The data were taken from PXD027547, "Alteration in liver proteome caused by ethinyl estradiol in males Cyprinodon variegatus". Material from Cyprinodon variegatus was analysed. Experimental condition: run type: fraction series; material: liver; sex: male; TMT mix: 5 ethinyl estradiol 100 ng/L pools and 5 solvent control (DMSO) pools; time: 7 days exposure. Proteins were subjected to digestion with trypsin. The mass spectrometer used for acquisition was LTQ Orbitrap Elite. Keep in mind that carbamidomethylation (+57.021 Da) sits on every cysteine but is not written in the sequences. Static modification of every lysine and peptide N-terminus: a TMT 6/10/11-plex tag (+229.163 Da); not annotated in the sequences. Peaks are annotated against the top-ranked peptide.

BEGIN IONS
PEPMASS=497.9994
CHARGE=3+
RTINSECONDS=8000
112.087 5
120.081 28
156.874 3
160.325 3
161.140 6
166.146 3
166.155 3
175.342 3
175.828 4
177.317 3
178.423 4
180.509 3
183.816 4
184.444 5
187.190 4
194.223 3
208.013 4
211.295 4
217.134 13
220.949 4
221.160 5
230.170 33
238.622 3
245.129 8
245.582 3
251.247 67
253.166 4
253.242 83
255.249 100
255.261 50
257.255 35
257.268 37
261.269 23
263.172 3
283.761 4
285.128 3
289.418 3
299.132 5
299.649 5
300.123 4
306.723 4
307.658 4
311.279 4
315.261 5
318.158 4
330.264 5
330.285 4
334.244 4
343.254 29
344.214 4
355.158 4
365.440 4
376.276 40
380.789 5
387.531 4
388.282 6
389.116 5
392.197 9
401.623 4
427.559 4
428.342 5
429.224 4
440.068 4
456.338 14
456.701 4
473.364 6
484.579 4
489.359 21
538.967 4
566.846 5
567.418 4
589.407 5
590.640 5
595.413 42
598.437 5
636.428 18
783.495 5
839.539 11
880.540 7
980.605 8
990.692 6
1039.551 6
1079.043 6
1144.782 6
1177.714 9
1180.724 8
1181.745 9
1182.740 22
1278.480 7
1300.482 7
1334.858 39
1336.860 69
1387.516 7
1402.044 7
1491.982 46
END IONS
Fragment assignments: y1 = 376.28, y2 = 489.36, y3 = 636.43, y4 = 783.50, y5 = 880.54, b1 = 343.25, b2 = 456.34, b3 2+ = 306.72, b3-NH3 = 595.41, b5-NH3 = 839.54, a1 = 315.26, a2 = 428.34, precursor = 1491.98, imm R-NH3 = 112.09, imm F = 120.08, whole tag = 230.17
Peptide: LIRPFFLK
Est. probability: 99%
Alternatives: n/a
Modified residues: only the fixed ones
Theoretical neutral mass: 1490.9743 Da
Bonds covered: 7 of 7
Neutral mass: 1490.976 Da
Residues the ladder does not order: none